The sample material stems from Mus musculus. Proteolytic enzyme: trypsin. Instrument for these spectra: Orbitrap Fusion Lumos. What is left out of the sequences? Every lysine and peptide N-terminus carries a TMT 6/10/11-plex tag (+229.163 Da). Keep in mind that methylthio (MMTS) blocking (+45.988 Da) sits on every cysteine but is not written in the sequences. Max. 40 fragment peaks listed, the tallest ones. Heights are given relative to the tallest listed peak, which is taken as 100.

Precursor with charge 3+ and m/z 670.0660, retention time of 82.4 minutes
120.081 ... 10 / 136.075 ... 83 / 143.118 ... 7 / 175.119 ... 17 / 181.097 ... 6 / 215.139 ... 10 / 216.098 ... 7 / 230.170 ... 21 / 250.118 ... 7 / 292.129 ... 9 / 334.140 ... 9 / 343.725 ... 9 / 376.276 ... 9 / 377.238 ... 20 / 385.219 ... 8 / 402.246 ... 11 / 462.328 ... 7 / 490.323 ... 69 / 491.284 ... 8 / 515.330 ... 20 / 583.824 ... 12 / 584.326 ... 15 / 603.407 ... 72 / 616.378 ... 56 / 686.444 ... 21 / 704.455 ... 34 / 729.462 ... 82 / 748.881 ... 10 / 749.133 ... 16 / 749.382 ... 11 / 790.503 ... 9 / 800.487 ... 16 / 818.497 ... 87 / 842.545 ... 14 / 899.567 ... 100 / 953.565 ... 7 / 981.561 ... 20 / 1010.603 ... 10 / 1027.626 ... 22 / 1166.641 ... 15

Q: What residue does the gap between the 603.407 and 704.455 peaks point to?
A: A gap of 101.048 fits threonine (T), residue mass 101.048.

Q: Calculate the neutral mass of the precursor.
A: Neutral mass: 2007.176 Da; formula: (m/z − 1.00728) × 3.

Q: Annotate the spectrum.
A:
175.119	y(1) +R
402.246	y(3) +NI
515.330	y(4) +L
616.378	y(5) +T
729.462	y(6) +L
842.545	y(7) +I
899.567	y(8) +G
1027.626	y(9) +Q
377.238	b(1) +F
490.323	b(2) +L
603.407	b(3) +I
704.455	b(4) +T
818.497	b(5) +N
981.561	b(6) +Y
1166.641	b(8) +QG
385.219	y(3)-NH3
1010.603	y(9)-NH3
686.444	b(4)-H2O
800.487	b(5)-H2O
462.328	a(2)
790.503	a(5)
953.565	a(6)
215.139	int IT
216.098	int TN
292.129	int YQ
120.081	Imm-F
136.075	Imm-Y
230.170	cleaved tag

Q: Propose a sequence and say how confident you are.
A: FLITNYQGILTLNIR - 99%

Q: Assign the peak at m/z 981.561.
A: The ion b(6) accounts for m/z 981.561: the first 6 residues (FLITNY), charge 1+.

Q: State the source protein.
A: Myosin-binding protein C, fast-type (Mybpc2, Q5XKE0), residues 1089 to 1103.

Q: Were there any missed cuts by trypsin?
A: It has none.